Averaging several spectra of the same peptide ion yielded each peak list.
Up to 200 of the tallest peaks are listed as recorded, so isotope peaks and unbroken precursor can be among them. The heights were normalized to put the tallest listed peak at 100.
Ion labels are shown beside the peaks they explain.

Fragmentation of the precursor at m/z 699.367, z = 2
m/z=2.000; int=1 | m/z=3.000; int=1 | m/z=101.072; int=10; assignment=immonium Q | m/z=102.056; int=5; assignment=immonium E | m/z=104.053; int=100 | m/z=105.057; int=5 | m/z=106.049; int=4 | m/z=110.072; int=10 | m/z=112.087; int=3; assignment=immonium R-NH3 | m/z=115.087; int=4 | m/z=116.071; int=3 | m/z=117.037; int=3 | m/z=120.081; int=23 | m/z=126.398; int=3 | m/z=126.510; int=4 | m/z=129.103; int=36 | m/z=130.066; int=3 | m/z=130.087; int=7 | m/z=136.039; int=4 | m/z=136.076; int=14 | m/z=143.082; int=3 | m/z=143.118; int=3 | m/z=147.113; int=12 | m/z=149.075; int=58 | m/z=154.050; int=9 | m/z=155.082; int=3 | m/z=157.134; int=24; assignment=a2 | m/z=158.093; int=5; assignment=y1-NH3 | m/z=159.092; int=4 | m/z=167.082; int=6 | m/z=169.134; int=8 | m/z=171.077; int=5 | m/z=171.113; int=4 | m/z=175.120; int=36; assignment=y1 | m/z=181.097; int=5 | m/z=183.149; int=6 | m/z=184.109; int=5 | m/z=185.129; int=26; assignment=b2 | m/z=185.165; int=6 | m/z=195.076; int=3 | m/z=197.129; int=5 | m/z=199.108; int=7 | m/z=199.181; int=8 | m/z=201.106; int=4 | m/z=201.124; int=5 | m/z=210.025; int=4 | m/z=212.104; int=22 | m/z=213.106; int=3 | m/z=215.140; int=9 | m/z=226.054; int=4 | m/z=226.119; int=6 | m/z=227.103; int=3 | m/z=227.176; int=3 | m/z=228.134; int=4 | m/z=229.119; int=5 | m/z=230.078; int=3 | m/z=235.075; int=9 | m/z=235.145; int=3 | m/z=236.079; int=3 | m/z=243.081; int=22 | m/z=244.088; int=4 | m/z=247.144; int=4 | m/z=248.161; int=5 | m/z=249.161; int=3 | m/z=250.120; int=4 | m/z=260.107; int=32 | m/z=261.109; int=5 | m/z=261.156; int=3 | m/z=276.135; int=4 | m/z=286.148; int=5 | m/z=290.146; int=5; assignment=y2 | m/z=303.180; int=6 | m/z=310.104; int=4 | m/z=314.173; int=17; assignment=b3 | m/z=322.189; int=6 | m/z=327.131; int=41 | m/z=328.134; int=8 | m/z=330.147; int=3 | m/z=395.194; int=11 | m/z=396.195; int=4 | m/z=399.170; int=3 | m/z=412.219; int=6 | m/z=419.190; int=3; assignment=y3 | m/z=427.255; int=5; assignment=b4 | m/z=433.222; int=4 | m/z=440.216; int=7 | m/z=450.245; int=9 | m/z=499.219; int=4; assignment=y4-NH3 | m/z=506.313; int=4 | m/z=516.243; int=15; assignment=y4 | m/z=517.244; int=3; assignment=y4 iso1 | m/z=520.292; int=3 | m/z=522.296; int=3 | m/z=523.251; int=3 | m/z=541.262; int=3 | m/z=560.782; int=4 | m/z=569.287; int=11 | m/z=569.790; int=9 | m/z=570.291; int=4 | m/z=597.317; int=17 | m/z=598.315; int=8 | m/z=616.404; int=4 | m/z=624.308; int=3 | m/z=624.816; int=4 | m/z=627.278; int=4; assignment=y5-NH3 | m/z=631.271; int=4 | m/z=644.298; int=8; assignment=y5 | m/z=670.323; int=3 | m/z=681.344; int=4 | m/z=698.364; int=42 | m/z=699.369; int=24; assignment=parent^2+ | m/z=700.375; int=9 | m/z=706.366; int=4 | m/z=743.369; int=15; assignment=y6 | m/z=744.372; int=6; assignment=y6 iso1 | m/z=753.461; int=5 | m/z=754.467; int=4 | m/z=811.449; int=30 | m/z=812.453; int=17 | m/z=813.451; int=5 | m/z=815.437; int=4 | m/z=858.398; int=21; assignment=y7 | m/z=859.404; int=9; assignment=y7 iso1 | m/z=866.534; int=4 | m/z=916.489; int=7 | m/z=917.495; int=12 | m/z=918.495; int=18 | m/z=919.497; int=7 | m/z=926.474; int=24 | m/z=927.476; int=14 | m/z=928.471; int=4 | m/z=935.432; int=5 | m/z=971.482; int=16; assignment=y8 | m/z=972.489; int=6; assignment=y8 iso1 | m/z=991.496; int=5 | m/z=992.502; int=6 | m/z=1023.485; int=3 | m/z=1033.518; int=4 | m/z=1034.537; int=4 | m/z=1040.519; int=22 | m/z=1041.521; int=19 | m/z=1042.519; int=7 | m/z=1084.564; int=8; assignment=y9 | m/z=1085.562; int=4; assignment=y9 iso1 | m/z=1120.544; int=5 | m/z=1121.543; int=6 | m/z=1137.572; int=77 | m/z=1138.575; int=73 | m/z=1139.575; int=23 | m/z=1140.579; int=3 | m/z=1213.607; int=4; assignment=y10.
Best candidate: ALELLDVQPEDR (very high, 99%)
Theoretical neutral mass: 1396.7198 Da | Intensity explained: 19% | Backbone bonds with an ion: 10 of 11

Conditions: Biological source: Escherichia coli. Fragment ions were generated by HCD.